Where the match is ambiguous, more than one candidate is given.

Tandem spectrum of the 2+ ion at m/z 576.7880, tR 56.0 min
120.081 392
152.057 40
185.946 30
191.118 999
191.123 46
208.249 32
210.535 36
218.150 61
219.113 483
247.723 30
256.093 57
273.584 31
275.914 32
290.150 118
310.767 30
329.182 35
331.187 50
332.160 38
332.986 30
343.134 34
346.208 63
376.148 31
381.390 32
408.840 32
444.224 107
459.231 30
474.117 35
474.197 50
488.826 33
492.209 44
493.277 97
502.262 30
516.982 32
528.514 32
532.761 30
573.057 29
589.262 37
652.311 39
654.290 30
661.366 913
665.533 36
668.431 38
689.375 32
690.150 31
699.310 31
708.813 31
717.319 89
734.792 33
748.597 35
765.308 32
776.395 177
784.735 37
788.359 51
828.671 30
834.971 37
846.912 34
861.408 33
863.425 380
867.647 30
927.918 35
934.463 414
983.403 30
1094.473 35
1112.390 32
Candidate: AFASDPAFQAK (99%)
Mods: none; Molecular formula: C53H77N13O16; Calculated monoisotopic mass: 1151.5611 Da; Explained intensity: 73%; Bonds covered: 8 of 10; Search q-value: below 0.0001; Source protein: Alpha-1,4 glucan phosphorylase (PHOA, Q2VA40); Residues: 559-569; Organism: Chlamydomonas reinhardtii
What each peak is:
218.150  y2
346.208  y3
493.277  y4
661.366  y6
331.187  y6++
776.395  y7
863.425  y8
934.463  y9
219.113  b2
290.150  b3
492.209  b5
589.262  b6
329.182  y3-NH3
532.761  y10-NH3++
474.197  b5-H2O
191.118  a2
444.224  int. PAFQ
120.081  immonium F

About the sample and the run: The sample analysed here came from Chlamydomonas reinhardtii. Sample details: material: soluble secretome of mating gametes; extract: SDS-PAGE gel slice, tryptic digest. Peptides were produced with trypsin as the protease. Instrument = Orbitrap Fusion.